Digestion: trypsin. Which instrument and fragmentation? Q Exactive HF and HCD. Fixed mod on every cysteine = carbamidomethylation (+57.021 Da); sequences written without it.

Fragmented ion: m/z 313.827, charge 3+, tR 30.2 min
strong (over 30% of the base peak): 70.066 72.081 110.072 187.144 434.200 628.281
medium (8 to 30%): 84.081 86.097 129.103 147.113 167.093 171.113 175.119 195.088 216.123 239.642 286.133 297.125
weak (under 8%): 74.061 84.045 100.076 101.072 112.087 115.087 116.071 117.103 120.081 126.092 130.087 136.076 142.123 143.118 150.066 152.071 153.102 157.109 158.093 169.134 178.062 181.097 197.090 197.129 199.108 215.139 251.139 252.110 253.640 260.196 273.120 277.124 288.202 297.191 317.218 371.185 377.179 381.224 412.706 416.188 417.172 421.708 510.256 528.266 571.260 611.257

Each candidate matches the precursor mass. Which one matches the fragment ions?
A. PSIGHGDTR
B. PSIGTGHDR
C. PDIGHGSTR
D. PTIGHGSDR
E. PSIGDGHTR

D, that is, PTIGHGSDR. Matched b and y ions stand at 2 for A, 2 for B, 2 for C, 10 for D and 2 for E.

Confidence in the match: 99%
Explained peaks:
- imm P, 70.07
- internal-TI-CO, 187.14
- y4, 434.20
- imm H, 110.07
- y6, 628.28
- y1, 175.12
- y5++, 286.13
- imm L/I, 86.10
- internal-GH, 195.09
- a2, 171.11
- internal-GH-CO, 167.09
- y7++, 371.19
- b2, 199.11
- y5, 571.26
- imm R-NH3, 112.09
- internal-TI, 215.14
- y3, 377.18
- y8++, 421.71
- y1-NH3, 158.09
- imm T, 74.06
- y4-NH3, 417.17
- internal-TI-H2O, 197.13
- b2-H2O, 181.10
- b5++, 253.64
- y8-H2O++, 412.71
- internal-GHG, 252.11
- y2-NH3, 273.12
- y1-H2O, 157.11
- y6-NH3, 611.26
- y4-H2O, 416.19